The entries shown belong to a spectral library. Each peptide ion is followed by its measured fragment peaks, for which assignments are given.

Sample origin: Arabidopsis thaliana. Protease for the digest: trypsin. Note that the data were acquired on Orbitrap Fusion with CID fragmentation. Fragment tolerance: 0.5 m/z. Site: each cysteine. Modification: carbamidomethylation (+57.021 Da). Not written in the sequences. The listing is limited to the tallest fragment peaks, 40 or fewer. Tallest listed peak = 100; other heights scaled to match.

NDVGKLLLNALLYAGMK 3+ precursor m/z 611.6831
230.05  16 <b2>
329.18  36 <b3>
335.15  11 <y3>
355.03  20
356.04  20
357.07  26
406.23  16 <y4>
484.33  15 <b9²⁺>
511.30  22
519.86  64 <b10²⁺>
520.43  57
547.31  10 <y10²⁺>
547.90  10
562.83  16
567.72  19
568.38  13
569.28  85 <y5>
570.31  29 <y5 13C>
576.40  58 <b11²⁺>
577.01  44
594.06  23
600.10  17
600.69  11
632.98  16 <b12²⁺>
633.42  13
682.37  100 <y6>
683.39  50 <y6 13C>
740.43  13 <b7>
750.36  16 <b14²⁺>
752.93  58 <y14²⁺>
753.47  99
754.12  46
795.50  45 <y7>
796.50  22 <y7 13C>
802.50  49 <y15²⁺>
802.99  88
803.64  41
853.58  14 <b8>
1038.63  12 <b10>
1039.60  11
Confidence: 0.99